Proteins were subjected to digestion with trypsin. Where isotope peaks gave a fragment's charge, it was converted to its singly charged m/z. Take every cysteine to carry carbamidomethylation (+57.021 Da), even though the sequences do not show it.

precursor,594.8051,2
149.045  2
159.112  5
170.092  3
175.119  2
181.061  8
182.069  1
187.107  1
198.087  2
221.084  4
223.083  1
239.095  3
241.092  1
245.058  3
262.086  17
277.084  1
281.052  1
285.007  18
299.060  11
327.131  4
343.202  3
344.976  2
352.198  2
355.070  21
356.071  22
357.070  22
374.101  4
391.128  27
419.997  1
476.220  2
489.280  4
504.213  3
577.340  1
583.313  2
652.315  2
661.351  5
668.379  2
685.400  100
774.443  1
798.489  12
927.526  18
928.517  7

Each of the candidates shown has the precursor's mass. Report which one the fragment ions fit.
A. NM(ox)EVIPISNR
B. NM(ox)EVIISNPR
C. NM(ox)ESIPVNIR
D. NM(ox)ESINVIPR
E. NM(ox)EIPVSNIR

The answer is E, NM(ox)EIPVSNIR. b and y ions with a match: 6 for A, 5 for B, 5 for C, 5 for D and 9 for E.

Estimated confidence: high
Fragment annotation: 159.112 internal VS-CO, 175.119 y1, 187.107 internal VS, 198.087 b2-CH4SO, 245.058 b2-NH3, 262.086 b2, 277.084 internal M(ox)E, 327.131 b3-CH4SO, 343.202 y6++, 374.101 b3-NH3, 391.128 b3, 476.220 a4, 489.280 y4, 504.213 b4, 668.379 y6-NH3, 685.400 y6, 798.489 y7, 927.526 y8